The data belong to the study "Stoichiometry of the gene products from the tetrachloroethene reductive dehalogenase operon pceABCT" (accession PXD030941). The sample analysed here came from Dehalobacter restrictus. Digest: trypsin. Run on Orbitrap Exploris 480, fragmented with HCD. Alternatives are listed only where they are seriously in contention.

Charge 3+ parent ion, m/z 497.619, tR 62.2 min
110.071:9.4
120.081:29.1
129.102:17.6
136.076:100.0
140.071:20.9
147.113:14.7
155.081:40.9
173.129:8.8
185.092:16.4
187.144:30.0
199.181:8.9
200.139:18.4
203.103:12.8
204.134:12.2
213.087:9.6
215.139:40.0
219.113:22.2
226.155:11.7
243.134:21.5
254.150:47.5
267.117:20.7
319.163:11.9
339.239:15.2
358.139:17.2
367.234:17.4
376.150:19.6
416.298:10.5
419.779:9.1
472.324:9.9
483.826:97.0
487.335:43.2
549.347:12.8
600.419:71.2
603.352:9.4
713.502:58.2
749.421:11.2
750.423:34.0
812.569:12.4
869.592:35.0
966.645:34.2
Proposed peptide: ETYMPGVILAIRK
Confidence: confident, 99%
Competing matches: none in contention
PTMs: none
Formula: C68H115N17O18S
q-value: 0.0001
Observed mass: 1489.835 Da
Order not shown by the fragments: E1-Y3, I11-R12
Matched peaks: immonium Y at 136.076, y(9)++ at 483.826, y(5) at 600.419, y(6) at 713.502, PGV internal at 254.150, y(4) at 487.335, PG internal at 155.081, y(8) at 869.592, y(9) at 966.645, b(3)-H2O at 376.150, y(3)-NH3++ at 200.139, y(1)-H2O at 129.102, PGVI internal at 367.234, y(1) at 147.113, a(2) at 203.103, y(10)++ at 549.347, y(7) at 812.569, y(3) at 416.298, b(2)-H2O at 213.087